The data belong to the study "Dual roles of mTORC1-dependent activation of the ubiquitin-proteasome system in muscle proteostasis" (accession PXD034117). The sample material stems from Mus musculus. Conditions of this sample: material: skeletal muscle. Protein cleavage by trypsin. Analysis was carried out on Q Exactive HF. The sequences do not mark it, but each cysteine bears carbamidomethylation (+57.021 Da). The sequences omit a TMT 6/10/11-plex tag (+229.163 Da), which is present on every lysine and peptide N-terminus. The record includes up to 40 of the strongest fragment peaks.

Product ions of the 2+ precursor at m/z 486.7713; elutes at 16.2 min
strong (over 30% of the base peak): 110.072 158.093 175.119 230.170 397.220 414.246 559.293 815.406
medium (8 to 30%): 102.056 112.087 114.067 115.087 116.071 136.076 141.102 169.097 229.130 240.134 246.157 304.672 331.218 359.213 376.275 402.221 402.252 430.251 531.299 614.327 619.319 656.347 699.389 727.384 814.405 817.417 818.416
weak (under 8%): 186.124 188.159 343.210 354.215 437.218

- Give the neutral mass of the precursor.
  It is 971.528 Da, since (m/z − 1.00728) × 2 gives that value.

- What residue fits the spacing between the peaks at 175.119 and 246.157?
  The gap is 71.038, which matches alanine (A), residue mass 71.037.

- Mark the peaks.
  175.119 (y1 +R), 246.157 (y2 +A), 414.246 (y4 +PA), 614.327 (y6 +AE), 359.213 (b1 +E), 430.251 (b2 +A), 559.293 (b3 +E), 656.347 (b4 +P), 727.384 (b5 +A), 158.093 (y1-NH3), 229.130 (y2-NH3), 397.220 (y4-NH3), 331.218 (a1), 402.252 (a2), 531.299 (a3), 699.389 (a5), 141.102 (int(PA-CO)), 169.097 (int(PA)), 240.134 (int(PAA)), 102.056 (Imm-E), 112.087 (Imm-R-NH3), 230.170 (cleaved tag)

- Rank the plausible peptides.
  EAEPAAR (almost certain, 99%)

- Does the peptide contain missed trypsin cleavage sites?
  Zero missed sites.

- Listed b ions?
  b1, b2, b3, b4 and b5.

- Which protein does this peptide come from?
  Ubiquitin carboxyl-terminal hydrolase 39 (Usp39, Q3TIX9), residues 53 to 59 (shared; other genes: 1).